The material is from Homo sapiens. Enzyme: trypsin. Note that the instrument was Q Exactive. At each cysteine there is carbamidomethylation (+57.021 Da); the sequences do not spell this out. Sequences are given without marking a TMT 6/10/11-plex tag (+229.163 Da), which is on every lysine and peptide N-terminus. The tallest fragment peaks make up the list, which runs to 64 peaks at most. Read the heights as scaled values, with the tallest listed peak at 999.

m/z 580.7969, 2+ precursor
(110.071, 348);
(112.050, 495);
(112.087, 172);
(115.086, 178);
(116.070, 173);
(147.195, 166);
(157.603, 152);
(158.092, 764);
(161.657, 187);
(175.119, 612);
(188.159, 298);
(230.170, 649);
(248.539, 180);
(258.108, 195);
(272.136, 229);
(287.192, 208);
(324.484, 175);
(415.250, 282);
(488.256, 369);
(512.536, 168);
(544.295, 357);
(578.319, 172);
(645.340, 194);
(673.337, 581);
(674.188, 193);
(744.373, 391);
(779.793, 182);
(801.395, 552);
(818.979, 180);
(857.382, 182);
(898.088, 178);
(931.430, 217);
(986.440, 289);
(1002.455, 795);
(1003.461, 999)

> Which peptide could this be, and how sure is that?
GQEEAGAGGR (very high)

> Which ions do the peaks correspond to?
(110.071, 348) ?;
(112.050, 495) ?;
(112.087, 172) imm R-17;
(115.086, 178) ?;
(116.070, 173) ?;
(147.195, 166) ?;
(157.603, 152) ?;
(158.092, 764) y1-17;
(161.657, 187) ?;
(175.119, 612) y1;
(188.159, 298) ?;
(230.170, 649) whole tag;
(248.539, 180) ?;
(258.108, 195) int EAG;
(272.136, 229) y3-17;
(287.192, 208) b1;
(324.484, 175) ?;
(415.250, 282) b2;
(488.256, 369) y6;
(512.536, 168) ?;
(544.295, 357) b3;
(578.319, 172) ?;
(645.340, 194) a4;
(673.337, 581) b4;
(674.188, 193) ?;
(744.373, 391) b5;
(779.793, 182) ?;
(801.395, 552) b6;
(818.979, 180) ?;
(857.382, 182) y9-17;
(898.088, 178) ?;
(931.430, 217) ?;
(986.440, 289) ?;
(1002.455, 795) ?;
(1003.461, 999) ?

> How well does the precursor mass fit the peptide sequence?
+0.7 ppm, based on a calculated m/z of 580.7965.

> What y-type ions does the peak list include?
y1 and y6.

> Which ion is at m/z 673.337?
The ion at m/z 673.337 is b4, corresponding to the first 4 residues (GQEE), charge 1+.